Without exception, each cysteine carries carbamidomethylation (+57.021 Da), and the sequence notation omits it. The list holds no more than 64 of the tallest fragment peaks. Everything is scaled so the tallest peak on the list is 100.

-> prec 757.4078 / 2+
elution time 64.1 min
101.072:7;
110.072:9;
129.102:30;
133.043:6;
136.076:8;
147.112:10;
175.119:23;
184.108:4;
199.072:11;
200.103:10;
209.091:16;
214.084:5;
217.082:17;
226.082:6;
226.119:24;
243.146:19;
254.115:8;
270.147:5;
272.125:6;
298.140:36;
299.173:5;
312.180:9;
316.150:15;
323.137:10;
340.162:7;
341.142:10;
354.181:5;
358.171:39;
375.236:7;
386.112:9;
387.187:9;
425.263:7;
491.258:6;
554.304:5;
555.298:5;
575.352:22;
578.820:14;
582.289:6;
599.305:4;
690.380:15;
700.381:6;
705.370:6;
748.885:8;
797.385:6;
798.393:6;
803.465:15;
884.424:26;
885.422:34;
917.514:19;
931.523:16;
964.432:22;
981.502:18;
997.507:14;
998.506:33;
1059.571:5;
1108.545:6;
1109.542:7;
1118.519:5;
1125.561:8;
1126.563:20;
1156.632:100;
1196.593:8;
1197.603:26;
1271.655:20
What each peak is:
101.072 → imm Q
175.119 → y1+
226.119 → b2-NH3+
243.146 → b2+
340.162 → b3-H2O+
341.142 → b3-NH3+
358.171 → b3+
375.236 → y3+
575.352 → y5+
578.820 → y10++
582.289 → internal PQQLD
690.380 → y6+
700.381 → y12++
748.885 → precursor-NH3++
803.465 → y7+
931.523 → y8+
1059.571 → y9+
1156.632 → y10+
1271.655 → y11+
Proposed sequence: NKDPQQLDSLSIR (confidence 0.90)
Mods: none
Theoretical neutral mass: 1512.7896 Da
Precursor mass error: +7.5 ppm
Share of listed intensity explained: 40%
Bonds covered: 10 of 12
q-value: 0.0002
Precursor neutral mass: 1512.801 Da
Probable second peptide in the scan: DTVAQLSNEEIHR/2 at m/z 756.38, with b2+ 217.082, y2+ 312.180, b3+ 316.150, b4+ 387.187, y3+ 425.263, y4+ 554.304, y6+ 797.385, y7+ 884.424, y8+ 997.507, y9+ 1125.561

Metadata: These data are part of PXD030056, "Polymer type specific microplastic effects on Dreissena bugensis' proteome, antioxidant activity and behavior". Derived from Dreissena rostriformis bugensis. Recorded for this sample: material: digestive gland. The protein sample was treated with trypsin for digestion. The measurements were made on Q Exactive HF-X.